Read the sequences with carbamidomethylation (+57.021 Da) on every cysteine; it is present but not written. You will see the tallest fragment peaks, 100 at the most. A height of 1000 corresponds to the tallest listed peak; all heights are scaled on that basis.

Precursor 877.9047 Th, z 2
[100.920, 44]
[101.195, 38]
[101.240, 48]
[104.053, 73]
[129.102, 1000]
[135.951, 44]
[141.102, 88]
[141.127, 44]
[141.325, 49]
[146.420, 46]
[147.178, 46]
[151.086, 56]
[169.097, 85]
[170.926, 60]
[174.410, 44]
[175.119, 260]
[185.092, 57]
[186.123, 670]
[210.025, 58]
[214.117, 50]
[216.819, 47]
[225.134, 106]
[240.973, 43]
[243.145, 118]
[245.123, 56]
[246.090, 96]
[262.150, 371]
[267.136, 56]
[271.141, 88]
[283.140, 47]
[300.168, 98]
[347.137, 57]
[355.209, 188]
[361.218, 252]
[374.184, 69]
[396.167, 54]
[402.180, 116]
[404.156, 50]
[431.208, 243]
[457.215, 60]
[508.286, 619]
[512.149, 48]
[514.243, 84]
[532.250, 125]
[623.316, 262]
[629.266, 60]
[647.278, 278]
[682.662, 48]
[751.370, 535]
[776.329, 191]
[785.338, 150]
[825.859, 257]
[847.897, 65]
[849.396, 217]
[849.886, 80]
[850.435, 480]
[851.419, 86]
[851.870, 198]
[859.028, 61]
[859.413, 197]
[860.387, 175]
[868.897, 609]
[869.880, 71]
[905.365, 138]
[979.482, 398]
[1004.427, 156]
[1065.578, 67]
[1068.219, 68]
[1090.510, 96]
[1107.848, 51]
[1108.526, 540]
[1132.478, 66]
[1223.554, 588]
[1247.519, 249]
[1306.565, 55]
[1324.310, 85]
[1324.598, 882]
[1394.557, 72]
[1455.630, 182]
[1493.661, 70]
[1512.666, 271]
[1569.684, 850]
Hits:
  GKGGMTDEEVQDFVSR	0.99
PTMs: none | Chemical formula: C72H115N21O28S | Calculated monoisotopic mass: 1753.7941 Da | Error: +0.4 ppm | Explained intensity: 72% | Observed mass: 1753.795 Da
Ion assignments:
| m/z | ion |
|---|---|
| 175.119 | y1 |
| 262.150 | y2 |
| 361.218 | y3 |
| 508.286 | y4 |
| 623.316 | y5 |
| 751.370 | y6 |
| 850.435 | y7 |
| 979.482 | y8 |
| 1108.526 | y9 |
| 1223.554 | y10 |
| 1324.598 | y11 |
| 1455.630 | y12 |
| 1512.666 | y13 |
| 1569.684 | y14 |
| 785.338 | y14(2+) |
| 849.396 | y15(2+) |
| 186.123 | b2 |
| 243.145 | b3 |
| 300.168 | b4 |
| 431.208 | b5 |
| 532.250 | b6 |
| 647.278 | b7 |
| 776.329 | b8 |
| 905.365 | b9 |
| 1004.427 | b10 |
| 1132.478 | b11 |
| 1247.519 | b12 |
| 1493.661 | b14 |
| 245.123 | y2-17 |
| 1090.510 | y9-18 |
| 169.097 | b2-17 |
| 225.134 | b3-18 |
| 283.140 | b4-17 |
| 514.243 | b6-18 |
| 629.266 | b7-18 |
| 868.897 | precursor-18(2+) |
| 246.090 | int GGM |
| 347.137 | int GGMT |
| 374.184 | int KGGM |
| 104.053 | imm(M) |

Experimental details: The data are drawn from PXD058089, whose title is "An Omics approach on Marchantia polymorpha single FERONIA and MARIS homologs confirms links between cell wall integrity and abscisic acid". Derived from Marchantia polymorpha. Sample conditions: run type: fraction series; material: thallus with rhizoids; pooled conditions: Tak-1, Tak-2, Mpfer-1, Mpmri-1; extract: strong cation exchange fractionation; fraction: SCX fraction 7. For digestion, trypsin was used. Recorded with HCD fragmentation (instrument: Q Exactive Plus).